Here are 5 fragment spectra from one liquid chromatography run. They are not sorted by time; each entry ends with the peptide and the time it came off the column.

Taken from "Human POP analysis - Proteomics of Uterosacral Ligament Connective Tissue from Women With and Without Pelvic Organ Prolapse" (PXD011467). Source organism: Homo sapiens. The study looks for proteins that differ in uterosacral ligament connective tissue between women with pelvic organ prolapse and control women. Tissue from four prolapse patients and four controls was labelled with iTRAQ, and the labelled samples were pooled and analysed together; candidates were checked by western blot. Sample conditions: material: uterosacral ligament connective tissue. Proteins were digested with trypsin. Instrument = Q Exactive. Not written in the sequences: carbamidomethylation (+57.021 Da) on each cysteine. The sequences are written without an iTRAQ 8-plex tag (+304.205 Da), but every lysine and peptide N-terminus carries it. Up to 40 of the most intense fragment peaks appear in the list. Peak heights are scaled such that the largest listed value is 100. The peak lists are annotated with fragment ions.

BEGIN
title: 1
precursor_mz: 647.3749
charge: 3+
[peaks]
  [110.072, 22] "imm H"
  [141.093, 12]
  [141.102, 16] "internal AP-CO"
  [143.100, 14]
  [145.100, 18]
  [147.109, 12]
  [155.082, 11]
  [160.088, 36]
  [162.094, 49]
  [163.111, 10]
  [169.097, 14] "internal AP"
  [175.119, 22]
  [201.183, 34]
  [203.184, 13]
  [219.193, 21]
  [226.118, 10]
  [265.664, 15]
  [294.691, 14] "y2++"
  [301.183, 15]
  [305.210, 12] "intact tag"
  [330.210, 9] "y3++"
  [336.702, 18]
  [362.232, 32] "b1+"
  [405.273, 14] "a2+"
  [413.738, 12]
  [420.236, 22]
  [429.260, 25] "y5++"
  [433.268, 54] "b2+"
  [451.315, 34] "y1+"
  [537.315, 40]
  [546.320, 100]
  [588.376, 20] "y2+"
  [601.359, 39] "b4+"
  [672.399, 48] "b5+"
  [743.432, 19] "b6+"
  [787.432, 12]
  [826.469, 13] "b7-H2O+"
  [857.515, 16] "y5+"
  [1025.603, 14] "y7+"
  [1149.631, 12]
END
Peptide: GAPAAATAPAPTAHK
Assignment confidence: confident
Other possibilities: none
Eluted at 21.7 min

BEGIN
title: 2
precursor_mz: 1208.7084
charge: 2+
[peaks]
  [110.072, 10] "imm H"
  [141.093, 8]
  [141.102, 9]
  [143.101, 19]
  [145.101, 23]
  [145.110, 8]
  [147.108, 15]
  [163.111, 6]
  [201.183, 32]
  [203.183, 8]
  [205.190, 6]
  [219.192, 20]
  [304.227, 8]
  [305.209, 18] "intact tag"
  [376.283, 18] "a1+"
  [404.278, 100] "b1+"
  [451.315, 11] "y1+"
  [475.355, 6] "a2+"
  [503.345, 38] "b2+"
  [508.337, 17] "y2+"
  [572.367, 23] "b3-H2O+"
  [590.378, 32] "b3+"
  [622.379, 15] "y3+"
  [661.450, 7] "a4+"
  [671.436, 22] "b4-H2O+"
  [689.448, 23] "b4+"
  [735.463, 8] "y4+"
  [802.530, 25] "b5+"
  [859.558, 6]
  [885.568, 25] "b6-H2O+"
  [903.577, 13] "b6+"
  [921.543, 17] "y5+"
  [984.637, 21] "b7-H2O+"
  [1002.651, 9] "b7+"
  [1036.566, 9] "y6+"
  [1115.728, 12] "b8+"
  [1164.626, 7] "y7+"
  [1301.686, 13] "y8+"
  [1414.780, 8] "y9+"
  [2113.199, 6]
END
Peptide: VVSVLTVLHQDWLNGK
Assignment confidence: confident
Other possibilities: none
Eluted at 87.6 min

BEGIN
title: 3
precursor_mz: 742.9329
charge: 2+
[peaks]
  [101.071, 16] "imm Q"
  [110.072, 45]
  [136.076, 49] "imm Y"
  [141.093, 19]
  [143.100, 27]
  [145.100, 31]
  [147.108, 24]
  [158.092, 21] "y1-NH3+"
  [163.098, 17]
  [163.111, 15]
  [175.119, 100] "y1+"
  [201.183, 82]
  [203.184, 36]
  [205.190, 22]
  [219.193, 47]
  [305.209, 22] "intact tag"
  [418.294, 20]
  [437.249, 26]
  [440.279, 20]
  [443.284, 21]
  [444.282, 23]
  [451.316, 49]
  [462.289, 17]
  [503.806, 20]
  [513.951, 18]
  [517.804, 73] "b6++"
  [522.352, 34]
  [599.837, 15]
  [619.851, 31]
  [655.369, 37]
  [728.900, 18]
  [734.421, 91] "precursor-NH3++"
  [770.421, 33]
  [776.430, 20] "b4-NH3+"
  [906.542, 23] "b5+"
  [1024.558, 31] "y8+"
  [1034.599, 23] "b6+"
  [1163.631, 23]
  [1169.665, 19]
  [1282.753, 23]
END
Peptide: RFNALQYLR
Assignment confidence: confident
Other possibilities: none
Eluted at 48.2 min

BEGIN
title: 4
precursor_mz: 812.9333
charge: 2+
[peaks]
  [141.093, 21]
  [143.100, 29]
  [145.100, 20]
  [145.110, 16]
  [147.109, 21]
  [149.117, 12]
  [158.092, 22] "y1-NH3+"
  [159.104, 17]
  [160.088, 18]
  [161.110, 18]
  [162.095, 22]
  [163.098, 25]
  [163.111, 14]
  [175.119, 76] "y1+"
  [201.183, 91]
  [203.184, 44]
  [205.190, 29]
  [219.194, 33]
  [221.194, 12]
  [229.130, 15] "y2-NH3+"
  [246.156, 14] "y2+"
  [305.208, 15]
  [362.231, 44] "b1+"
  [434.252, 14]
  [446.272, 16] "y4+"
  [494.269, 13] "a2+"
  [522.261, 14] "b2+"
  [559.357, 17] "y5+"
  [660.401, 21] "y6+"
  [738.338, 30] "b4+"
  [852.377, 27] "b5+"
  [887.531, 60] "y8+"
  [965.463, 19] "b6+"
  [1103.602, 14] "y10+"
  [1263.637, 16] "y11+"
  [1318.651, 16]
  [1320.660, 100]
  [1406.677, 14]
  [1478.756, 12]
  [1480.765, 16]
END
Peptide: GCTDNLTLTVAR
Assignment confidence: confident
Other possibilities: none
Eluted at 38.7 min

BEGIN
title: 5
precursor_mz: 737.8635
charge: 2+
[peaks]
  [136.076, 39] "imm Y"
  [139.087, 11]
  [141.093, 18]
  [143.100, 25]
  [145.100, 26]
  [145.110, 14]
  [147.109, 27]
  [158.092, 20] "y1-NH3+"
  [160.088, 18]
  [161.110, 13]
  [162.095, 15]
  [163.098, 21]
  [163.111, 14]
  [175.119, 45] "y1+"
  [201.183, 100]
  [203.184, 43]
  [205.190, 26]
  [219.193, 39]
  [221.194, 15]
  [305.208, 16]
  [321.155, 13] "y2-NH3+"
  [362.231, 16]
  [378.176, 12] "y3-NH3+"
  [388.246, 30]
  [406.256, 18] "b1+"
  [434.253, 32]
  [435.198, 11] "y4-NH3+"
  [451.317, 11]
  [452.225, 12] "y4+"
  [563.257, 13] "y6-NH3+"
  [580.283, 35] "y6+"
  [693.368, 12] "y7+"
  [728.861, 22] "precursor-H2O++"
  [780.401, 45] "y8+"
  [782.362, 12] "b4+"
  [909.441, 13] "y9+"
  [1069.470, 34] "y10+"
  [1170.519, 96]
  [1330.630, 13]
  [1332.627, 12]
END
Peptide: TCESLGAGGYR
Assignment confidence: confident
Other possibilities: none
Eluted at 23.5 min